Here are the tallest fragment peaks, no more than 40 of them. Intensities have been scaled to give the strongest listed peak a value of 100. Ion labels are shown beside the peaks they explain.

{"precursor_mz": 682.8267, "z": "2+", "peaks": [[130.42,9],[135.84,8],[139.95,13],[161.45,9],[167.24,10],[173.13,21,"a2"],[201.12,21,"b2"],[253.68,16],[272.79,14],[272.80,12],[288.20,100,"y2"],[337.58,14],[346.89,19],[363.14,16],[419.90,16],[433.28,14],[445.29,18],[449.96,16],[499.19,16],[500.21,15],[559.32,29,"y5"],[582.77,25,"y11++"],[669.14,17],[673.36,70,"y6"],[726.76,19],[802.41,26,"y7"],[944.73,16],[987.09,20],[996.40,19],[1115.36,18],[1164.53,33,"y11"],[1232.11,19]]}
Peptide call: SLSGAM(ox)ENGVDLR (fairly confident, 90%)
Mods: oxidation on M6
Intensity explained: 47%
Backbone bonds with an ion: 5 of 12
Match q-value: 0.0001
Measured neutral mass: 1363.639 Da
Residues whose order the peaks leave open: S1-L2, S3-M6, G9-D11, L12-R13

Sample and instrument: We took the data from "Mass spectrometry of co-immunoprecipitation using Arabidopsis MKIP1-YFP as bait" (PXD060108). Organism: Arabidopsis thaliana. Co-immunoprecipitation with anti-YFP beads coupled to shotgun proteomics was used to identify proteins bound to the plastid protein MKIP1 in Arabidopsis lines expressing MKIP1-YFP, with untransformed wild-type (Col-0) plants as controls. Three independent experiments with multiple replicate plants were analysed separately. Soluble leaf proteins immunoprecipitated with anti-YFP µMACS beads; TCA precipitation, microwave trypsin digestion, optional Phoenix cleanup; nanoAcquity C18 90-min gradient, Q Exactive DDA top12 HCD; MaxQuant. Sample details: strain: Col-0; extract: anti-YFP co-immunoprecipitate. Digestion: trypsin. Spectra were acquired on Q Exactive. Fragment peaks have been charge-reduced to 1+ wherever their charge could be determined.